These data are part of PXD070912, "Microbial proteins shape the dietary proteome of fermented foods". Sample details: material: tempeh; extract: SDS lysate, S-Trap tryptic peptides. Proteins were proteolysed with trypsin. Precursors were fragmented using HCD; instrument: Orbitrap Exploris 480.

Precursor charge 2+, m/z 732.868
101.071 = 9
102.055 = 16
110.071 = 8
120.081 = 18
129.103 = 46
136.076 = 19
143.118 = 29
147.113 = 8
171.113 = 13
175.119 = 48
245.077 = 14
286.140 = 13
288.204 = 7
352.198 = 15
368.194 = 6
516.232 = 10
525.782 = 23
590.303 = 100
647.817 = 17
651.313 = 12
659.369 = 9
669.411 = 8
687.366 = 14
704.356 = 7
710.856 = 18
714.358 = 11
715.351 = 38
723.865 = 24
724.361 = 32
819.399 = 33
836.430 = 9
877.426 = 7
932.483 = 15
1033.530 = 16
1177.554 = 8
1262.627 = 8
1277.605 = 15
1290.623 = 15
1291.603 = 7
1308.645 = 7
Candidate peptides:
1) GIDETIC(cam)TMRLR (0.99)
PTMs: carbamidomethylation on C7; Formula: C59H105N19O20S2; Calculated monoisotopic mass: 1463.7225 Da; Backbone bonds with an ion: 8 of 11; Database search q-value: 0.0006; Precursor neutral mass: 1463.721 Da; Cleavage: one end was not made by the enzyme
Peak assignments:
101.071 = 9 <?>
102.055 = 16 <immonium E>
110.071 = 8 <?>
120.081 = 18 <?>
129.103 = 46 <?>
136.076 = 19 <?>
143.118 = 29 <a(2)>
147.113 = 8 <?>
171.113 = 13 <b(2)>
175.119 = 48 <y(1)>
245.077 = 14 <internal DE>
286.140 = 13 <b(3)>
288.204 = 7 <y(2)>
352.198 = 15 <?>
368.194 = 6 <?>
516.232 = 10 <b(5)>
525.782 = 23 <y(8)^2+>
590.303 = 100 <y(9)^2+>
647.817 = 17 <y(10)^2+>
651.313 = 12 <?>
659.369 = 9 <y(5)-NH3>
669.411 = 8 <?>
687.366 = 14 <?>
704.356 = 7 <y(11)^2+>
710.856 = 18 <?>
714.358 = 11 <?>
715.351 = 38 <?>
723.865 = 24 <prec-H2O^2+>
724.361 = 32 <prec-NH3^2+>
819.399 = 33 <y(6)-NH3>
836.430 = 9 <y(6)>
877.426 = 7 <?>
932.483 = 15 <y(7)-NH3>
1033.530 = 16 <y(8)-NH3>
1177.554 = 8 <?>
1262.627 = 8 <a(11)>
1277.605 = 15 <y(10)-NH3>
1290.623 = 15 <b(11)>
1291.603 = 7 <?>
1308.645 = 7 <?>